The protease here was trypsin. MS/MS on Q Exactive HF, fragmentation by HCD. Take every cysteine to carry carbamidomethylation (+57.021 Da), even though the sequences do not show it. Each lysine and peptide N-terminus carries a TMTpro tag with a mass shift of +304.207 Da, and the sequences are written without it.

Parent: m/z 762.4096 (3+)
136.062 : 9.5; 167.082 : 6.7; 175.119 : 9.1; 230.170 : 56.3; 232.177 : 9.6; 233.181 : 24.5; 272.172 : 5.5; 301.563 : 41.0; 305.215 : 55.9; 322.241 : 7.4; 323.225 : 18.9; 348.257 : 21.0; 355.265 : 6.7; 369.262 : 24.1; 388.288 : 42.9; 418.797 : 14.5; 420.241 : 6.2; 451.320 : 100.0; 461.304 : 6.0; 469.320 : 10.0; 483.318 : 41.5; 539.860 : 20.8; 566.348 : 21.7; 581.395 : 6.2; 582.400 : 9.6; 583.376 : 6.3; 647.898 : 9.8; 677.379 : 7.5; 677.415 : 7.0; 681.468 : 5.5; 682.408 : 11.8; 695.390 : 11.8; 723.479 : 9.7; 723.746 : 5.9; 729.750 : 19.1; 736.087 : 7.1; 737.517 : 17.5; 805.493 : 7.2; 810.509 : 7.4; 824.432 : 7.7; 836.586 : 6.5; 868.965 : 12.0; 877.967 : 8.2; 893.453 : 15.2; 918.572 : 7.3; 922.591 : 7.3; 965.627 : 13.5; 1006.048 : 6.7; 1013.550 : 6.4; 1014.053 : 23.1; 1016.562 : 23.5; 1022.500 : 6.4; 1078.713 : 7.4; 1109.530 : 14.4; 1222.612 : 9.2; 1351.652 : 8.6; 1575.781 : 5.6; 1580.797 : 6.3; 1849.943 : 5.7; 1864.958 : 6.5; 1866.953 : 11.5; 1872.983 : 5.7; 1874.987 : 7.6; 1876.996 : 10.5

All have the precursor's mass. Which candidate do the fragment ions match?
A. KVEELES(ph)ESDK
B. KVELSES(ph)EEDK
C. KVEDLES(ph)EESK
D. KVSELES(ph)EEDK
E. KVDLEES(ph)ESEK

KVELSES(ph)EEDK, choice B.

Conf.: almost certain, 99%
Annotated peaks:
ion	m/z
y1	451.320
whole tag	305.215
b3^2	483.318
b1^2	369.262
y2	566.348
b4^2	539.860
parent-H3PO4^3	729.750
b1	737.517
y5-H3PO4	893.453
b2^2	418.797
y7-H3PO4	1109.530
b3	965.627
b10-H3PO4^2	868.965
b7-H3PO4^2	682.408
y3	695.390
b6^2	647.898
y8-H3PO4	1222.612
y9-H3PO4	1351.652
y4	824.432
y3-H2O	677.379
b4	1078.713
b2	836.586
y6-H3PO4	1022.500
b5^2	583.376